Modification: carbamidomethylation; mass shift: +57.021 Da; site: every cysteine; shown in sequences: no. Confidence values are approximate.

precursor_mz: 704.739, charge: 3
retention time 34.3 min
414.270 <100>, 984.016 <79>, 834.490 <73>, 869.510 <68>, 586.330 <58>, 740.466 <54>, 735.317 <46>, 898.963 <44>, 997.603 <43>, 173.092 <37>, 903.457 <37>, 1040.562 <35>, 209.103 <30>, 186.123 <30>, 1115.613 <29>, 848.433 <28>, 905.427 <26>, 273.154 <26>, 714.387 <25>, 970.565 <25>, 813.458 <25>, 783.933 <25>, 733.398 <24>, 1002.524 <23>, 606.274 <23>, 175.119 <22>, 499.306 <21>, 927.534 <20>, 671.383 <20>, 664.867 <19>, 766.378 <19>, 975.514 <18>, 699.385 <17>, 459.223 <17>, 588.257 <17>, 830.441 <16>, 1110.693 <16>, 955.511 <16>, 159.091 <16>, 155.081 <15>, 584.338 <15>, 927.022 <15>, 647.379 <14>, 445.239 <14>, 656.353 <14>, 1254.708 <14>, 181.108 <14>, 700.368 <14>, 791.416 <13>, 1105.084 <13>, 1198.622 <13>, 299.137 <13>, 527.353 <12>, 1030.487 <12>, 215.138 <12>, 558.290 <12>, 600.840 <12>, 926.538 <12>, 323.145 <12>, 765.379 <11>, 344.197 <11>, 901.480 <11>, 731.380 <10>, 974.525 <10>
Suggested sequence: TASGKPFVDVLKEGGVLPGIK
Chance of being right: 99%
Chemical formula: C97H162N24O28
Bonds covered: 9 of 20
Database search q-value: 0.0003
Precursor neutral mass: 2111.195 Da
Order taken from the database: T1-A2, S3-K5, P6-D9, G14-V16, P18-K21
Peak identities:
414.270 <100> y4, 984.016 <79> none, 834.490 <73> y16^2, 869.510 <68> y9, 586.330 <58> none, 740.466 <54> y8, 735.317 <46> none, 898.963 <44> none, 997.603 <43> y10, 173.092 <37> b2, 903.457 <37> b9, 1040.562 <35> none, 209.103 <30> none, 186.123 <30> none, 1115.613 <29> b11, 848.433 <28> none, 905.427 <26> none, 273.154 <26> internal-SGK, 714.387 <25> none, 970.565 <25> y19^2, 813.458 <25> none, 783.933 <25> none, 733.398 <24> none, 1002.524 <23> b10, 606.274 <23> none, 175.119 <22> none, 499.306 <21> y10^2, 927.534 <20> none, 671.383 <20> none, 664.867 <19> none, 766.378 <19> none, 975.514 <18> none, 699.385 <17> none, 459.223 <17> internal-PFVD, 588.257 <17> none, 830.441 <16> none, 1110.693 <16> y11, 955.511 <16> none, 159.091 <16> none, 155.081 <15> b2-H2O, 584.338 <15> none, 927.022 <15> none, 647.379 <14> y19^3, 445.239 <14> b5, 656.353 <14> none, 1254.708 <14> none, 181.108 <14> none, 700.368 <14> none, 791.416 <13> none, 1105.084 <13> none, 1198.622 <13> none, 299.137 <13> b4-H2O, 527.353 <12> y5, 1030.487 <12> none, 215.138 <12> none, 558.290 <12> internal-PFVDV, 600.840 <12> none, 926.538 <12> none, 323.145 <12> none, 765.379 <11> none, 344.197 <11> internal-PFV, 901.480 <11> none, 731.380 <10> none, 974.525 <10> a10

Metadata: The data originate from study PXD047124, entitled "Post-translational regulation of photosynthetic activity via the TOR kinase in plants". Organism of origin: Nicotiana benthamiana. Sample details: material: leaf; treatment: vehicle (DMSO). The sample was digested using trypsin. Run on Q Exactive, fragmented with HCD.